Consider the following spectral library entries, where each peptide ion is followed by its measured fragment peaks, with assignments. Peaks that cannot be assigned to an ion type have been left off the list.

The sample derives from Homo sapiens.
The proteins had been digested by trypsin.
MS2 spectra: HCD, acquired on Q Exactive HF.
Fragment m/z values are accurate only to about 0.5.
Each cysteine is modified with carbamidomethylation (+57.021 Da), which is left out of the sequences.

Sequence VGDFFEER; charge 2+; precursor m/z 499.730
129.1	13	a2
139.2	2	b2-18
157.0	17	b2
175.1	22	y1
244.2	7	a3
272.1	20	b3
286.1	3	y2-18
287.2	6	y2-17
304.1	25	y2
415.2	3	y3-18
433.2	16	y3
563.2	4	y4-17
580.3	37	y4
581.3	3	y4 isotope
727.3	56	y5
728.3	7	y5 isotope
825.4	2	y6-17
842.4	35	y6
843.3	4	y6 isotope
899.4	100	y7
900.5	9	y7 isotope
Match confidence: 0.99